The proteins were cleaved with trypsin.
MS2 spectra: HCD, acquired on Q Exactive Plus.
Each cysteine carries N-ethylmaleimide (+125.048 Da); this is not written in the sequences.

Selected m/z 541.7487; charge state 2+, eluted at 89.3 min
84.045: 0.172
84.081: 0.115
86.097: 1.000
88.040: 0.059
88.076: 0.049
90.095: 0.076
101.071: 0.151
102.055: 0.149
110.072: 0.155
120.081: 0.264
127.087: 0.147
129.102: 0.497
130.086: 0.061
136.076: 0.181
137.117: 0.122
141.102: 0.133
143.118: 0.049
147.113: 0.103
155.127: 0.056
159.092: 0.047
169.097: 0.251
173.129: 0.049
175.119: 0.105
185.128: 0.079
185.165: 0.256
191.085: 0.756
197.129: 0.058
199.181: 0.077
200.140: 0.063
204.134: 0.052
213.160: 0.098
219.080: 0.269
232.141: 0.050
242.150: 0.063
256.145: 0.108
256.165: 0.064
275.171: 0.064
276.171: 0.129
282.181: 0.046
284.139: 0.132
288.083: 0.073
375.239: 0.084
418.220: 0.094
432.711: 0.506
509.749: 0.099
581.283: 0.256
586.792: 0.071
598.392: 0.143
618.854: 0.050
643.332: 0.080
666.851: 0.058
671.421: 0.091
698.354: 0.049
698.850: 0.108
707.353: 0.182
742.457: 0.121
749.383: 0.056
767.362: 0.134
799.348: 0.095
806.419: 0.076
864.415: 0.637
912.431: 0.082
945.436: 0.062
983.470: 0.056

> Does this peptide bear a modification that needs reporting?
Yes, as follows: oxidation on M1.

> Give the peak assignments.
175.12 -> y1+ +R; 232.14 -> y2+ +G; 418.22 -> y3+ +W; 581.28 -> y4+ +Y; 767.36 -> y5+ +W; 864.42 -> y6+ +P; 432.71 -> y6++; 219.08 -> b2+ +M[Oxidation]A; 191.09 -> a2+; 509.75 -> parent-CH4SO++; 136.08 -> Imm-Y; 159.09 -> Imm-W

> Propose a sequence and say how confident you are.
M[Oxidation]APWYWGR
Match confidence: 99%

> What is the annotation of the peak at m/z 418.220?
m/z 418.220 is labelled y3+, which refers to the last 3 residues (WGR), charge 1+.